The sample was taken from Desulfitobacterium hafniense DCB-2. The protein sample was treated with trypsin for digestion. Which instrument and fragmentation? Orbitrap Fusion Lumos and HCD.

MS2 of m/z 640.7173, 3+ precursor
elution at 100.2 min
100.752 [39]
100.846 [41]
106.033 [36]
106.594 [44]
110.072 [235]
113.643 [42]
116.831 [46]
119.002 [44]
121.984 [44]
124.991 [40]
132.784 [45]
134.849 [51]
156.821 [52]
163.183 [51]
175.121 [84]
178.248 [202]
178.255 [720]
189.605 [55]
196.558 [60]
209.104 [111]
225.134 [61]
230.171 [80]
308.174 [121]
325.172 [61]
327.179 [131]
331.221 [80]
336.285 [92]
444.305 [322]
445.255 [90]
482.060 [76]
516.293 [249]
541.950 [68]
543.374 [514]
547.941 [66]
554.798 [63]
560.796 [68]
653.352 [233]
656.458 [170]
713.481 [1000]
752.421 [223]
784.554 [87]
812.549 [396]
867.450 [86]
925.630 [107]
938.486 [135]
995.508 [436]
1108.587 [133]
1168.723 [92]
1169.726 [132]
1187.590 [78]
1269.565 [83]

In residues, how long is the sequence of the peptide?
Residue count: 17.

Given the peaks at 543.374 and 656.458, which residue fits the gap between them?
Difference 113.084, in line with leucine or isoleucine (L/I) (residue mass 113.084).

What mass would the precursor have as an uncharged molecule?
Applying (m/z − 1.00728) × 3 yields 1919.130 Da.

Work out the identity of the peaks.
| m/z | ion |
|---|---|
| 175.121 | y1 |
| 445.255 | y4 |
| 516.293 | y5 |
| 653.352 | y6 |
| 327.179 | y6++ |
| 752.421 | y7 |
| 867.450 | y8 |
| 938.486 | y9 |
| 995.508 | y10 |
| 1108.587 | y11 |
| 554.798 | y11++ |
| 331.221 | b1 |
| 444.305 | b2 |
| 543.374 | b3 |
| 656.458 | b4 |
| 713.481 | b5 |
| 812.549 | b6 |
| 925.630 | b7 |
| 1168.723 | b10 |
| 784.554 | a6 |
| 209.104 | int(HA) |
| 308.174 | int(VHA) |
| 110.072 | H immonium |
| 230.171 | intact tag |
| 1169.726 | b10 iso1 |

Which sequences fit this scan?
[TMT6plex]-TLVLGVIGADVHAVGNR, firm, 99%